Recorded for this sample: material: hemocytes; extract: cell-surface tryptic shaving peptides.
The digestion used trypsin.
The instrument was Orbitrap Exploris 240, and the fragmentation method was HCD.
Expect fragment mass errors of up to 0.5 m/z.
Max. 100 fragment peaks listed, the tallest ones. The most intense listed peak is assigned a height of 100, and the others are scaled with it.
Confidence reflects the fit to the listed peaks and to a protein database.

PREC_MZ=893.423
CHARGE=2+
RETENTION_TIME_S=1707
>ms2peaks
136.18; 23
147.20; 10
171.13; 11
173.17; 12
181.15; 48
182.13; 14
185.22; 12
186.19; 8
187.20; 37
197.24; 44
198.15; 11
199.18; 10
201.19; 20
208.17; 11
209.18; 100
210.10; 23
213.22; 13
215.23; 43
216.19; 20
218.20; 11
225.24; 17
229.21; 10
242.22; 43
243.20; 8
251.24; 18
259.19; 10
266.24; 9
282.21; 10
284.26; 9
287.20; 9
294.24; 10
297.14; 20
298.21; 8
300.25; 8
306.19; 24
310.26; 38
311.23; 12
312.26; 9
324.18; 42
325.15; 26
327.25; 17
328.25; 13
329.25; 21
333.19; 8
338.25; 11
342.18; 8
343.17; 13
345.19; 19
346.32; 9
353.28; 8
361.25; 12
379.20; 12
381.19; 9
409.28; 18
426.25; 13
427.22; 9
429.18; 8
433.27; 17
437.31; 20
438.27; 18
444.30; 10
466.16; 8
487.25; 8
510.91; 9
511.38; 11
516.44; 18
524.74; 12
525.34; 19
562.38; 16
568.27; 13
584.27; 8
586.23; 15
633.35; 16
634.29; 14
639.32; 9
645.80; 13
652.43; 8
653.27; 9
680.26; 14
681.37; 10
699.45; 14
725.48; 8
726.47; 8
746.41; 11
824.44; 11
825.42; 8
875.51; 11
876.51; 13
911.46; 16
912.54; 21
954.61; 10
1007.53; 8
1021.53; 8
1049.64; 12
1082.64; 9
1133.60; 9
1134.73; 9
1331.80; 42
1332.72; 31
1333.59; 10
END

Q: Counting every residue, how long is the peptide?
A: It has 16 residues.

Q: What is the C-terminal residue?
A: Residue: tyrosine (Y).

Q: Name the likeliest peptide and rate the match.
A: HADLSQTASHLQSLDY
ID confidence: very strong

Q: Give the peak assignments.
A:
136.18 → imm. Y
181.15 → a2
209.18 → b2
297.14 → y2
306.19 → b3-H2O
324.18 → b3
409.28 → a4
437.31 → b4
652.43 → b6
725.48 → a7
824.44 → b8
875.51 → y7
911.46 → b9

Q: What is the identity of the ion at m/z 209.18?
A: m/z: 209.18 | Ion: b2 | Description: the first 2 residues (HA), charge 1+

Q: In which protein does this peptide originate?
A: Bee antiviral protein-1 (bap-1, A0A222LPT2), residues 46 to 61 (shared; other genes: 1).